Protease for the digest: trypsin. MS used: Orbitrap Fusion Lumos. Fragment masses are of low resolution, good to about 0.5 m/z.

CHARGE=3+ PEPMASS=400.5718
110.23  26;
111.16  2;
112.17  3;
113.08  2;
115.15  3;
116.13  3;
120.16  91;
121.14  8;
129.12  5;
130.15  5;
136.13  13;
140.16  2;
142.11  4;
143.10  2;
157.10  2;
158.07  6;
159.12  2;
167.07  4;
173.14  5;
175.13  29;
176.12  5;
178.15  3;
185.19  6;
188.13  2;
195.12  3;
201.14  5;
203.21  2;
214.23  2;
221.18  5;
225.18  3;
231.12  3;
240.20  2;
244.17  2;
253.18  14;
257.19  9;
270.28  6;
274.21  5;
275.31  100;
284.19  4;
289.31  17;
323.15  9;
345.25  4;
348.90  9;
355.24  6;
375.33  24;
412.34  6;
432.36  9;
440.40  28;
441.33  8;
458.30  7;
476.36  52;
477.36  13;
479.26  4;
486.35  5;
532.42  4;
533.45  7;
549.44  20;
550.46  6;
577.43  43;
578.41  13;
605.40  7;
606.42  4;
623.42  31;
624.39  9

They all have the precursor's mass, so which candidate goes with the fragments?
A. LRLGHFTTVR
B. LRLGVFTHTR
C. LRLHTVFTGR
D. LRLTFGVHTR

Which one? A, LRLGHFTTVR.

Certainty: 0.99
What each peak is: Imm-F at 120.16, y4 at 476.36, b5 at 577.43, y5 at 623.42, y1 at 175.13, b4 at 440.40, Imm-H at 110.23, y3 at 375.33, b5^2 at 289.31, b2-NH3 at 253.18, b5+i at 578.41, y4+i at 477.36, y2-NH3 at 257.19, y5+i at 624.39, b4+i at 441.33, y4-H2O at 458.30, b2 at 270.28, y2 at 274.21